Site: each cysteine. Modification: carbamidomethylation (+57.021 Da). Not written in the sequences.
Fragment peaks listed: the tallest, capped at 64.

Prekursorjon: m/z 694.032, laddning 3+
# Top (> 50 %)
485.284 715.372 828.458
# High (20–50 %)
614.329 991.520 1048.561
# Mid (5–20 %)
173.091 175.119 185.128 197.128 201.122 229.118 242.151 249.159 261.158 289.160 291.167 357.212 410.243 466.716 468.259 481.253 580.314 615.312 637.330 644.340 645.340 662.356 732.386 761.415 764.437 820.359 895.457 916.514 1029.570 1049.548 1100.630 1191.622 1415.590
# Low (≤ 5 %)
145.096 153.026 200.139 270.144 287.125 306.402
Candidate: QVSLAYVEAAGYLTEPVNR [99%]
Mods: none | Formula: C93H146N24O30 | Theoretical neutral mass: 2079.0637 Da | Share of listed intensity explained: 67%
Annotation: y4 485.28 | y6 715.37 | y7 828.46 | y9 1048.56 | y5 614.33 | y8 991.52 | b6 662.36 | y1 175.12 | b7 761.42 | VE internal 229.12 | y4-NH3 468.26 | b6-H2O 644.34 | PV internal 197.13 | y2 289.16 | SL internal 201.12 | LA internal 185.13 | b4-H2O 410.24 | a2 200.14

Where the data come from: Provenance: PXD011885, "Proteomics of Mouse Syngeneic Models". Taxonomy: Mus musculus. Sample details: strain: LLCsr; tumor type: lung cancer; extract: membrane-enriched fraction. Proteolysis was carried out with trypsin. Acquisition: HCD on Q Exactive.